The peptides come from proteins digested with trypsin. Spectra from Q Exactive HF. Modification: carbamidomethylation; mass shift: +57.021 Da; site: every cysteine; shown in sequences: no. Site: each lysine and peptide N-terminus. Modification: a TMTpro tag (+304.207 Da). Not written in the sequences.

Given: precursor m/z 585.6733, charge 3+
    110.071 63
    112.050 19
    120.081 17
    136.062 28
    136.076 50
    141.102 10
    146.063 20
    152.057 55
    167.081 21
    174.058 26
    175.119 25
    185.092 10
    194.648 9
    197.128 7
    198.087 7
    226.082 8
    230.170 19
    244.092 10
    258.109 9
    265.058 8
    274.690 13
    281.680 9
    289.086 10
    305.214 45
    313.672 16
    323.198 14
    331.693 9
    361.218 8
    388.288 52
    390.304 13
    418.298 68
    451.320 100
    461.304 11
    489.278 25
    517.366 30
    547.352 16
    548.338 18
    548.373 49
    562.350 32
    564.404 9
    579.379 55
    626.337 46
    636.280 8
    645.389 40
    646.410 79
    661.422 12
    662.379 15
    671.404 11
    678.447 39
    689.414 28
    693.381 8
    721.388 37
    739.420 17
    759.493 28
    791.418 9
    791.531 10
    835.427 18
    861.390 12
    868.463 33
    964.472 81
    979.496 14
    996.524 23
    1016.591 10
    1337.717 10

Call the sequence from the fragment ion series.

Taking the precursor at m/z 585.6733 with its charge of 3+, we get a neutral mass of 1753.998 Da.

The y ladder begins at 19.018 (water plus a proton) and is read from the C-terminus:
y1 175.119: +156.101 = R
y ion 361.218: +186.099 = maybe W, or S + V; order not shown
y ion 489.278: +128.060 = Q
y ion 626.337: +137.059 = H
y ion 739.420: +113.083 = L/I
y ion 868.463: +129.043 = E
y ion 996.524: +128.061 = Q
y ion 1337.717: +341.193 = a stretch of undetermined residues
Step from the last y ion to MH+: 417.29 = L/I with the terminal +304.21

Reading the b ions from the N-terminus, with a proton (1.007) as the start:
b1 418.298: +417.291 = L/I with the terminal +304.21
b2 517.366: +99.068 = V
b3 646.410: +129.044 = E
b4 759.493: +113.083 = L/I
b6 1016.591: +257.098 = maybe A + W, or C(+57.02) + P, or E + Q; order not shown

So far the sequence reads LVELQELHQ<186.099>R, with masses in place of the unread parts. Each L may be isoleucine.

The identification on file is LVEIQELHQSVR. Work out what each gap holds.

The gap of 186.099 is SV, calculated 186.100.
Calculated mass 1754.001 Da; observed 1753.998 Da.

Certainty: 0.99
Interpreted peaks: 110.071 -> imm H | 175.119 -> y(1)+ | 305.214 -> tag ion | 313.672 -> y(5)++ | 361.218 -> y(3)+ | 390.304 -> a(1)+ | 418.298 -> b(1)+ | 489.278 -> y(4)+ | 517.366 -> b(2)+ | 626.337 -> y(5)+ | 646.410 -> b(3)+ | 739.420 -> y(6)+ | 759.493 -> b(4)+ | 868.463 -> y(7)+ | 979.496 -> y(8)-NH3+ | 996.524 -> y(8)+ | 1016.591 -> b(6)+ | 1337.717 -> y(11)+